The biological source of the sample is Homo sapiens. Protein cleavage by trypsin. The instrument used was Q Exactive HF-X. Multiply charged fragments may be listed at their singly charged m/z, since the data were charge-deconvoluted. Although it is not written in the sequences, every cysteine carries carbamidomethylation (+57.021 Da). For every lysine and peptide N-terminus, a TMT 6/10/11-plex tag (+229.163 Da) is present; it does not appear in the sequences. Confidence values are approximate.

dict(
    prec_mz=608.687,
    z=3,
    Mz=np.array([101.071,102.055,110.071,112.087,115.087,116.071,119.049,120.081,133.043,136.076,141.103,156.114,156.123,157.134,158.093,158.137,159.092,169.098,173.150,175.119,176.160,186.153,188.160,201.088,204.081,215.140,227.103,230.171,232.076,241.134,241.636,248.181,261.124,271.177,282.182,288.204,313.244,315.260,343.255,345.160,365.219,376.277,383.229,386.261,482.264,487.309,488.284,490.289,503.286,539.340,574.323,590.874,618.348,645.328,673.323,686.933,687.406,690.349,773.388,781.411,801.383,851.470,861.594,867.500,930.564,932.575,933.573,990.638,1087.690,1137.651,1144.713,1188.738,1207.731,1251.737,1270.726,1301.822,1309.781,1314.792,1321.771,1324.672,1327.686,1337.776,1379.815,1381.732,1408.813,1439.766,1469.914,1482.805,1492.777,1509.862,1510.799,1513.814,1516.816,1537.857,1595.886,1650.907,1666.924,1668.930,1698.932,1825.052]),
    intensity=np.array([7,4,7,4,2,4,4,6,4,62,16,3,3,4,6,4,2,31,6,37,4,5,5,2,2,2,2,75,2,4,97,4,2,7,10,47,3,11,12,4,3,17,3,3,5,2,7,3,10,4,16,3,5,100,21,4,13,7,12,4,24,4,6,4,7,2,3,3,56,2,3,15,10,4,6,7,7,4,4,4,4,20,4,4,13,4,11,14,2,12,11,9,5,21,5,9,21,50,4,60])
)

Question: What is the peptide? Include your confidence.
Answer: LCALYKEAELR [0.99]

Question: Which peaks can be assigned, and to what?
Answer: intact tag 230.17, imm. Y 136.08, y2 288.20, y1 175.12, b3 574.32, b4 687.41, b1 343.26, a1 315.26, b6 1207.73, b2 503.29, y4 488.28, y2-NH3 271.18, y1-NH3 158.09, int CAL 345.16, imm. E 102.06, imm. R-NH3 112.09, y9 1321.77, imm. C(cam) 133.04, y7 1137.65

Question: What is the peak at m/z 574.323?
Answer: Assignment for m/z 574.323: b3, i.e. the first 3 residues (LCA), charge 1+.